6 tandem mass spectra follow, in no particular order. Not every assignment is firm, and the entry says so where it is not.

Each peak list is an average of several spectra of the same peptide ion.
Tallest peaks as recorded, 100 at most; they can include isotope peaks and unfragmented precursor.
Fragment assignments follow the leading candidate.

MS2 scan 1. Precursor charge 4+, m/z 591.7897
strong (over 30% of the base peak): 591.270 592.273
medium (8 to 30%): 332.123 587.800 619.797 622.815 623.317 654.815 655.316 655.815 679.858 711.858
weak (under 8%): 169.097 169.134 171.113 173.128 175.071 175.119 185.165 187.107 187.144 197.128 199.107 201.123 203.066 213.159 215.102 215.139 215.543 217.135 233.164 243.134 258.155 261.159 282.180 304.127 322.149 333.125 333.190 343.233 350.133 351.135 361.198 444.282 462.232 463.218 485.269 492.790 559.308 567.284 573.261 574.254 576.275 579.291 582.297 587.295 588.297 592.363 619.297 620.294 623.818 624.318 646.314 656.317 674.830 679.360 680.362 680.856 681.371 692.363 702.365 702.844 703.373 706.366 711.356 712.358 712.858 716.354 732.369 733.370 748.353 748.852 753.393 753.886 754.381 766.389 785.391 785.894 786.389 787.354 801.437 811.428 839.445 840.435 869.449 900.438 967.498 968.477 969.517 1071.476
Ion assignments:
171.11  a2
199.11  b2
343.23  y3
444.28  y4
559.31  y5
582.30  b9++
587.30  parent-H2O++++
646.31  b10++
674.83  b11++
706.37  y6
748.35  b12++
748.85  b12++ 13C
869.45  y7
Possible identities:
1) TPFKLEFYHQGM[Oxidation]YFDTPVK [good]
Monoisotopic mass: 2363.1296 Da; Bonds covered: 9 of 18; Source protein: Glucans biosynthesis protein G (mdoG, P33136); Organism: Escherichia coli

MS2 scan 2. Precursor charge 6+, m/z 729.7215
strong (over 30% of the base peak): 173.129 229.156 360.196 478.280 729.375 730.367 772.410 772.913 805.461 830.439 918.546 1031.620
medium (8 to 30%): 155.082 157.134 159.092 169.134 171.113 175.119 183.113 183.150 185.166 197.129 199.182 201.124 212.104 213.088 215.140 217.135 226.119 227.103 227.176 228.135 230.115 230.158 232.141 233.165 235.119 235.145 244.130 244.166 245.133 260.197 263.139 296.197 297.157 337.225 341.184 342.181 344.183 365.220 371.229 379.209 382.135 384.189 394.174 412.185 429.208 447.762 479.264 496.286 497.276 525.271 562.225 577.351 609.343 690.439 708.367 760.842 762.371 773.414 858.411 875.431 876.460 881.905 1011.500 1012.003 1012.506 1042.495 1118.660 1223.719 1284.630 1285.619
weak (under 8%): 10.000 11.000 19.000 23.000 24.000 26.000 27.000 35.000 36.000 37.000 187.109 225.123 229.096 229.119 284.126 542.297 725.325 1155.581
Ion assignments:
159.09  imm W
173.13  a2
183.11  b2-H2O
201.12  b2
260.20  y2
296.20  b3-H2O
371.23  y3-H2O
772.41  b15++
772.91  b15++ 13C
773.41  b15++ 13C2
858.41  b8-NH3
875.43  b8
876.46  y8
1011.50  y17++
1012.00  y17++ 13C
1012.51  y17++ 13C2
1155.58  b11-NH3
Possible identities:
1) TVINFDNAIIAAGSRPIQLPFIPHEDPRIWDSTDALELK [tentative]

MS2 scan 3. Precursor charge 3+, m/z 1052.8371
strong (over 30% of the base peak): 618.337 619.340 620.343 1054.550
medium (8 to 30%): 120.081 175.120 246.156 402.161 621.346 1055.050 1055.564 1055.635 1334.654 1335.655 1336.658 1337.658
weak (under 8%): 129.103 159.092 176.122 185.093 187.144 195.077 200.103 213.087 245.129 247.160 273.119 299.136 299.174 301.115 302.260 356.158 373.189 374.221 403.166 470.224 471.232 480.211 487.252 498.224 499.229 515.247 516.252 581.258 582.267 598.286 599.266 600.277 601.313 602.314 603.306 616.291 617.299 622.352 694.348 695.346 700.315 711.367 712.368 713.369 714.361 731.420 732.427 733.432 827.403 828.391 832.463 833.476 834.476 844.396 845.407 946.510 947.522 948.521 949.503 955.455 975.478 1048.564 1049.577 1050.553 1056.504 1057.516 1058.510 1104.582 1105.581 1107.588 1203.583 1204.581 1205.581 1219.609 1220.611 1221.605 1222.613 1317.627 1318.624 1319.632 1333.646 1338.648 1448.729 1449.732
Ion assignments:
120.08  imm F
175.12  y1
176.12  y1 13C
200.10  internal-QA
245.13  a3
246.16  y2
247.16  y2 13C
273.12  b3
301.12  internal-GNE
373.19  internal-PFQ
374.22  y3
402.16  b4
403.17  b4 13C
487.25  a5
498.22  b5-NH3
499.23  b5-NH3 13C
515.25  b5
598.29  b6-H2O
599.27  b6-NH3
600.28  b6-NH3 13C
601.31  y5-NH3
616.29  b6
618.34  y5
711.37  b7-H2O
731.42  y6
832.46  y7
844.40  b8
845.41  b8 13C
946.51  y8
1104.58  y10
1219.61  y11
1317.63  y12-NH3
1318.62  y12-NH3 13C
1319.63  y12-NH3 13C2
1334.65  y12
1335.66  y12 13C
1336.66  y12 13C2
1337.66  y12 13C3
Possible identities:
1) TGNELTLDGATFSAETTLN[Deamidated]N[Deamidated]GTNTIPFQAR [fair]
2) TGNELTLDGATFSAETTLNN[Deamidated]GTN[Deamidated]TIPFQAR [speculative]

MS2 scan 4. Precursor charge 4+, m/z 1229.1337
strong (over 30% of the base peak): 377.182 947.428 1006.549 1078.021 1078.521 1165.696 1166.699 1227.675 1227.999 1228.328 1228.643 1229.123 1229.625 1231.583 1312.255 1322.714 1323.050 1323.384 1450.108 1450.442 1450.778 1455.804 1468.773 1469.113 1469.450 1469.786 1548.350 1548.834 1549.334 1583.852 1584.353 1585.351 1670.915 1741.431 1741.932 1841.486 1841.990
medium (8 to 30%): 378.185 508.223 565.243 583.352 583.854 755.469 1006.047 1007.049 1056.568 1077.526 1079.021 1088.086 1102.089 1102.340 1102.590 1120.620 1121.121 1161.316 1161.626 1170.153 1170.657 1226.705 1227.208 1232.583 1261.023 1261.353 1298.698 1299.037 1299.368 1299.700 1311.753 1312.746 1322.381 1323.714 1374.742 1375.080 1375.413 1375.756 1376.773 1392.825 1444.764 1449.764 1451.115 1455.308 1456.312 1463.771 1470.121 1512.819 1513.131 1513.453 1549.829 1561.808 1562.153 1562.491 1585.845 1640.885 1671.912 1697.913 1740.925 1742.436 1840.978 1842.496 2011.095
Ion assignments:
377.18  b3
378.19  b3 13C
508.22  b4
565.24  b5
583.35  y11++
583.85  y11++ 13C
755.47  y7
947.43  b9
1006.05  y18++
1006.55  y18++ 13C
1007.05  y18++ 13C2
1120.62  y20++
1121.12  y20++ 13C
1161.63  y21-NH3++
1165.70  y11
1166.70  y11 13C
1170.15  y21++
1170.66  y21++ 13C
1226.71  y22++
1227.21  y22++ 13C
1229.12  parent++++
1261.02  y36+++
1261.35  y36+++ 13C
1311.75  y24++
1312.26  y24++ 13C
1312.75  y24++ 13C2
1392.83  y13
1455.31  y27++
1455.80  y27++ 13C
1456.31  y27++ 13C2
1513.13  y44+++
1513.45  y44+++ 13C
1548.35  y29++
1548.83  y29++ 13C
1549.33  y29++ 13C2
1549.83  y29++ 13C3
1583.85  y30++
1584.35  y30++ 13C
1670.92  y15
1671.91  y15 13C
1697.91  y32++
2011.10  y18
Possible identities:
1) TQFMGPEGVAN[Deamidated]VSLSN[Deamidated]IAGESAEGLLVTKPKN[Deamidated]YDQVPANKPIVDAIK [firm]
Monoisotopic mass: 4912.5056 Da; Bonds covered: 18 of 46; Source protein: Leu/Ile/Val-binding protein (livJ, P0AD96); Organism: Escherichia coli

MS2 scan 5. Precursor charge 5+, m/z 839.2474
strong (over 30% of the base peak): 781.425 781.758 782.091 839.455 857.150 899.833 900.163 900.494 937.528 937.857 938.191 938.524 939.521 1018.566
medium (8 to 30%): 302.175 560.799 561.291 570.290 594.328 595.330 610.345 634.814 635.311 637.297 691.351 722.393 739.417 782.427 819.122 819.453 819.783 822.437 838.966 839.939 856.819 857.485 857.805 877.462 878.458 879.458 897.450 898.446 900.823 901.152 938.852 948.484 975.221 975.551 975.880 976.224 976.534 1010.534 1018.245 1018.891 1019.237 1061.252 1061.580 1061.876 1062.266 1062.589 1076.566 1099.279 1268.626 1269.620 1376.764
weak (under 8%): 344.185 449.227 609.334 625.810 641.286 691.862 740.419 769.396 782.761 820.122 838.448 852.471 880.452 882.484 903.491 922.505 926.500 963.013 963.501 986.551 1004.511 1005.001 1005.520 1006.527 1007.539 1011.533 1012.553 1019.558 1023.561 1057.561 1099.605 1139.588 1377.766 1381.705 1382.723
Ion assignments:
449.23  b8++
560.80  y9++
561.29  b10-H2O++
570.29  b10++
625.81  b11-H2O++
634.81  b11++
635.31  b11++ 13C
637.30  y5
691.35  b12++
691.86  b12++ 13C
769.40  b7
857.15  y21+++
857.49  y21+++ 13C
857.81  y21+++ 13C2
897.45  b8
898.45  b8 13C
976.53  y16++
986.55  b25+++
1010.53  b9
1011.53  b9 13C
1012.55  b9 13C2
1018.57  y25+++
1018.89  y25+++ 13C
1019.24  y25+++ 13C2
1019.56  y25+++ 13C3
1061.58  y26+++
1139.59  b10
1268.63  b11
1269.62  b11 13C
1381.71  b12
1382.72  b12 13C
Possible identities:
1) TTNTHTLQIEEILELLPHR[Deamidated]FPFLLVDRVLDFEEGR [good]
Monoisotopic mass: 4191.2004 Da; Bonds covered: 11 of 34; Source protein: 3-hydroxyacyl-[acyl-carrier-protein] dehydratase FabZ (fabZ, P0A6Q6); Organism: Escherichia coli

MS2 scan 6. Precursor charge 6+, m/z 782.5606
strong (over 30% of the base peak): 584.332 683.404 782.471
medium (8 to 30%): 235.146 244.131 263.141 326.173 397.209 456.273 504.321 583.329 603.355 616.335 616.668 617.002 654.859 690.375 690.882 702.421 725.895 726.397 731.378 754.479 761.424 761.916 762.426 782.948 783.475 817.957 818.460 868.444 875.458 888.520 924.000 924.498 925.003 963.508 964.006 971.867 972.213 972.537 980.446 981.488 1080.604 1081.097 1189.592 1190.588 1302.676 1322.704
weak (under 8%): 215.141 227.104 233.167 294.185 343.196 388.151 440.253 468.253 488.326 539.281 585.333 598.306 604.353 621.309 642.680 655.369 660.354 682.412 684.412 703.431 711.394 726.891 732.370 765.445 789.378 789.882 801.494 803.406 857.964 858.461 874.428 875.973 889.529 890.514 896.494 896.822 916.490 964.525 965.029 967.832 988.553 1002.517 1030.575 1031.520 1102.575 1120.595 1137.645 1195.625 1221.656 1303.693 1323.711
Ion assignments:
294.19  y2
504.32  y4
711.39  y13++
732.37  y41^6
789.38  b16++
789.88  b16++ 13C
967.83  y26+++
980.45  b10
1002.52  b20++
1102.58  y10-H2O
1120.60  y10
1221.66  y11
1322.70  y12
1323.71  y12 13C
Possible identities:
1) TAEGGAEHVQPITGDNIVN[Deamidated]VLDDFRQAGYTVVTTSSEQGKPLFK [fair]
2) TAEGGAEHVQPITGDN[Deamidated]IVNVLDDFRQAGYTVVTTSSEQGKPLFK [speculative]
Source protein: Uncharacterized tRNA/rRNA methyltransferase YfiF (yfiF, P0AGJ5); Organism: Escherichia coli

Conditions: Organism(s): Escherichia coli. Fragmentation | HCD.